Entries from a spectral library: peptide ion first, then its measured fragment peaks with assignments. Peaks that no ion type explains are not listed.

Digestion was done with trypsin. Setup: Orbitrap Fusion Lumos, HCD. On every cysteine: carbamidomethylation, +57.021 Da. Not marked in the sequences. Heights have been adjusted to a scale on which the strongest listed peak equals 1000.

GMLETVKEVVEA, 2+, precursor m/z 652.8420
(201.088, 1000) "y2-18" / (102.055, 275) "immonium E" / (987.524, 219) "b9"
(161.075, 189) "a2" / (888.453, 187) "b8" / (189.070, 155) "b2"
(302.154, 129) "b3" / (613.305, 120) "b6-18" / (104.053, 109) "immonium M"
(631.315, 98) "b6" / (674.375, 92) "y6" / (219.098, 89) "y2"
Chance of being right: 99%

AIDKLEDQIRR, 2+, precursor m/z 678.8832
(529.312, 1000) "y8^2+" / (175.120, 731) "y1" / (670.376, 676) "b6"
(572.365, 416) "y4" / (157.134, 389) "a2" / (185.129, 267) "b2"
(785.407, 255) "b7" / (669.881, 188) "parent-18^2+" / (586.825, 160) "y9^2+"
(357.215, 155) "IDK internal" / (912.492, 132) "y7-17" / (541.337, 122) "b5"
(799.410, 106) "y6-17" / (687.392, 105) "y5" / (1182.650, 99) "b10"
(101.071, 75) "immonium Q"
Chance of being right: 99%

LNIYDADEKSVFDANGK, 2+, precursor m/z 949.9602
(228.134, 1000) "b2" / (129.102, 582) "y1-18" / (136.076, 576) "immonium Y"
(341.218, 311) "b3" / (147.113, 271) "y1" / (120.081, 230) "immonium F"
(204.134, 204) "y2" / (200.139, 194) "a2" / (837.409, 183) "y8"
(130.086, 174) "y1-17" / (389.215, 166) "y4" / (318.178, 153) "y3"
(941.450, 150) "parent-17^2+" / (1395.640, 144) "y13"
Chance of being right: 99%

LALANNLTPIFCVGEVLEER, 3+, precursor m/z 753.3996
(831.422, 1000) "y7" / (120.081, 405) "immonium F" / (930.491, 333) "y8"
(1090.521, 229) "y9" / (546.290, 225) "y4" / (645.358, 189) "y5"
(811.469, 182) "b8" / (1021.605, 175) "b10" / (794.447, 172) "b8-17"
(183.150, 170) "PI-28 internal" / (1237.590, 162) "y10" / (433.206, 150) "y3"
(774.400, 147) "y6" / (793.458, 140) "b8-18" / (304.163, 131) "y2"
(133.043, 125) "immonium C(cam)" / (211.145, 118) "PI internal" / (175.119, 113) "y1"
(724.368, 109) "y12^2+" / (185.129, 92) "b2" / (260.107, 90) "CV internal"
(710.422, 80) "b7" / (465.288, 80) "b5-18" / (308.107, 79) "FC internal"
(597.338, 73) "b6" / (298.213, 70) "b3" / (619.298, 67) "y10^2+"
(157.134, 65) "a2" / (232.112, 64) "CV-28 internal" / (215.140, 56) "LT internal"
Chance of being right: 99%